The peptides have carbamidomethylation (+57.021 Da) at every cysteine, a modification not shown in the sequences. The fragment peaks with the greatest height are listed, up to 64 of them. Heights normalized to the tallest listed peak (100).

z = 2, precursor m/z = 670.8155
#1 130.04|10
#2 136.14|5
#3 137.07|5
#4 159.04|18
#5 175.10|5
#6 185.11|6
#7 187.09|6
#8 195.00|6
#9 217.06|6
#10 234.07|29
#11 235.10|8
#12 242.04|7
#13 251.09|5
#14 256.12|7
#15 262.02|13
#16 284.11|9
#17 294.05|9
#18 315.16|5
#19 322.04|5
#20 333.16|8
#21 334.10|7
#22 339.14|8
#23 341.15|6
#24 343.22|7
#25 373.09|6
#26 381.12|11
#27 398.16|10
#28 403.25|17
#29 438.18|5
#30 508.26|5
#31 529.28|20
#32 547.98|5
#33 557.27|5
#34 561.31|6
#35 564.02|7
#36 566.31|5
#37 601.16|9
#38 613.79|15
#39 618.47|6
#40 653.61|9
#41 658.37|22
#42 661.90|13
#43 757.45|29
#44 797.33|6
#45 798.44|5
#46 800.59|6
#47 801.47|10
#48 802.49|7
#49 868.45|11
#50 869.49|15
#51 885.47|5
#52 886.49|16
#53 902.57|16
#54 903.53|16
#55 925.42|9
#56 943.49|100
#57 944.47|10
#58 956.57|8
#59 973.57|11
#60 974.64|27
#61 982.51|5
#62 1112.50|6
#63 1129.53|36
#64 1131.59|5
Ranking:
  NPWGEVEWTGR(+10.01): 99%
Modified residues: a heavy SILAC label on R11
Monoisotopic mass: 1339.6185 Da
Matched intensity: 51%
Backbone bonds with an ion: 10 of 10
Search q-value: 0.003
From protein: Calpain-2 catalytic subunit (CAPN2, P17655)
Taxon: Homo sapiens
Assignments: {"185.11": "y1 +R(+10.01)", "242.04": "y2 +G", "343.22": "y3 +T", "529.28": "y4 +W", "658.37": "y5 +E", "757.45": "y6 +V", "886.49": "y7 +E", "943.49": "y8 +G", "1129.53": "y9 +W", "613.79": "y10^2 +P", "398.16": "b3 +NPW", "868.45": "y7-H2O", "869.49": "y7-NH3", "925.42": "y8-H2O", "1112.50": "y9-NH3", "195.00": "b2-NH3", "381.12": "b3-NH3", "438.18": "b4-NH3", "566.31": "b5-H2O", "661.90": "precursor-H2O^2", "159.04": "Imm-W", "944.47": "y8+i"}

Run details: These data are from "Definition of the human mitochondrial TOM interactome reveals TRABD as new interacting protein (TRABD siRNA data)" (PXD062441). Organism: Homo sapiens. SILAC-labelled HEK293 Flp-In T-REx cells, siRNA knockdown for 72 h, equal lysate amounts mixed, urea lysis, reduction/alkylation, tryptic in-solution digestion; Vanquish Neo UHPLC coupled to Orbitrap Ascend Tribrid. Sample conditions: strain: HEK293 Flp-In T-REx; material: whole cell lysate; medium: SILAC DMEM high glucose with 10% dialyzed FBS; time: 72 h after siRNA transfection; silac mix: TRABD siRNA versus non-targeting siRNA. Protease used: trypsin. Which instrument and fragmentation? Orbitrap Ascend and HCD. MS2 resolution: low (0.5 m/z tolerance).